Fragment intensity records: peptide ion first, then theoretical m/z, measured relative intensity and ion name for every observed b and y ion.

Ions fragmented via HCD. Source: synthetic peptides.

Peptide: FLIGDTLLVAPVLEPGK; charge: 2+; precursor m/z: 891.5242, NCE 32
147.113 [51] [y1]; 204.134 [93] [y2]; 261.160 [860] [b2]; 301.187 [1000] [y3];
374.244 [88] [b3]; 430.230 [152] [y4]; 431.265 [32] [b4]; 543.314 [153] [y5];
546.292 [56] [b5]; 642.382 [27] [y6]; 647.340 [156] [b6]; 739.435 [621] [y7];
760.424 [120] [b7]; 810.472 [617] [y8]; 873.508 [49] [b8]; 909.540 [437] [y9];
972.576 [20] [b9]; 1022.624 [362] [y10]; 1043.614 [20] [b10]; 1135.708 [125] [y11];
1236.756 [83] [y12]; 1351.783 [52] [y13]; 1408.805 [199] [y14]; 1521.889 [54] [y15]

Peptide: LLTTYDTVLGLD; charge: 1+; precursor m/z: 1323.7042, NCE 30
227.175 [740] [b2]; 328.223 [625] [b3]; 417.234 [442] [y4]; 707.361 [737] [b6];
808.409 [1000] [b7]; 907.477 [622] [b8]; 1077.583 [295] [b10]

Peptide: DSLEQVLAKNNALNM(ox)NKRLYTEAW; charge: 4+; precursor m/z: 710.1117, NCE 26
203.066 [309] [b2]; 205.097 [353] [y1]; 276.134 [109] [y2]; 316.150 [81] [b3];
445.193 [129] [b4]; 506.225 [15] [y4]; 533.788 [12] [y8^2]; 549.793 [13] [b10^2];
573.251 [34] [b5]; 606.815 [26] [b11^2]; 642.333 [27] [b12^2]; 661.335 [83] [y16^3];
672.320 [67] [b6]; 685.014 [137] [y17^3]; 721.348 [29] [y11^2]; 722.709 [278] [y18^3];
755.732 [263] [y19^3]; 777.890 [96] [y12^2]; 785.404 [28] [b7]; 798.418 [454] [y20^3];
811.757 [52] [b21^3]; 813.409 [88] [y13^2]; 829.414 [23] [b15^2]; 841.432 [1000] [y21^3];
854.771 [52] [b22^3]; 856.441 [30] [b8]; 870.430 [70] [y14^2]; 878.450 [180] [b23^3];
879.127 [957] [y22^3]; 908.138 [43] [y23^3]; 927.452 [109] [y15^2]; 991.499 [42] [y16^2];
1027.018 [57] [y17^2]; 1083.560 [65] [y18^2]; 1133.094 [27] [y19^2]

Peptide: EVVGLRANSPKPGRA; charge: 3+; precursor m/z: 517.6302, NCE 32
200.619 [14] [y4^2]; 229.118 [167] [b2]; 313.193 [59] [y6^2]; 356.709 [22] [y7^2];
400.230 [350] [y4]; 449.249 [12] [y9^2]; 527.299 [39] [y10^2]; 528.325 [30] [y5];
583.841 [42] [y11^2]; 612.352 [528] [y12^2]; 625.378 [91] [y6]; 653.367 [101] [b13^2];
654.393 [29] [b6]; 661.886 [1000] [y13^2]; 711.420 [58] [y14^2]; 712.410 [29] [y7];
839.473 [17] [b8]; 897.490 [8] [y9]; 926.505 [41] [b9]

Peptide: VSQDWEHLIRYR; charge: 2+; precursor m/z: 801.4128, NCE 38
175.119 [405] [y1]; 338.182 [178] [y2]; 429.259 [320] [y6^2]; 430.193 [178] [b4];
493.780 [90] [y7^2]; 586.820 [1000] [y8^2]; 751.879 [108] [y11^2]; 857.510 [113] [y6];
1172.632 [90] [y8]; 1427.707 [85] [b11]

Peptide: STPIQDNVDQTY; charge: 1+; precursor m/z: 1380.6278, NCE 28
182.081 [16] [y1]; 283.129 [17] [y2]; 286.140 [38] [b3]; 399.224 [74] [b4];
411.187 [48] [y3]; 526.214 [65] [y4]; 527.282 [58] [b5]; 625.283 [35] [y5];
642.309 [90] [b6]; 739.326 [270] [y6]; 756.352 [176] [b7]; 854.353 [58] [y7];
855.421 [544] [b8]; 970.448 [199] [b9]; 982.411 [241] [y8]; 1095.495 [19] [y9];
1098.506 [187] [b10]; 1192.548 [1000] [y10]; 1199.554 [205] [b11]